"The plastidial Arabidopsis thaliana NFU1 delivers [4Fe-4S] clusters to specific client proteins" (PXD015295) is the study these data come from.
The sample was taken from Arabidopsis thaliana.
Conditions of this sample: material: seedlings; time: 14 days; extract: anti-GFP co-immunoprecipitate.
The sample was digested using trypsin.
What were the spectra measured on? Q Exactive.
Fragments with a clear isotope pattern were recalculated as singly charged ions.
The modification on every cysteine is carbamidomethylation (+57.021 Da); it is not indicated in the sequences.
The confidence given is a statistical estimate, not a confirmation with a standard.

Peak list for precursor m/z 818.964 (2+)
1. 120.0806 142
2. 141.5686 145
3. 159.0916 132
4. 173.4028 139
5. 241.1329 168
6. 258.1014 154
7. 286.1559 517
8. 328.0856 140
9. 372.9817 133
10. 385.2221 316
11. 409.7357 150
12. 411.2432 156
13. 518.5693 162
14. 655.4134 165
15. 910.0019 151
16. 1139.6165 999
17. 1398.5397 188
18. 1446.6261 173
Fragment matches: y7 = 655.4134, y11 = 1139.6165, b2 = 286.1559, b3 = 385.2221, imm W = 159.0916
Ranking: {"WVVLPSWNPVAAIGK": "good"}
PTMs: none | Bond coverage: 4 of 14 | Residues whose order the peaks leave open: W1-V2, P5-N8, P9-K15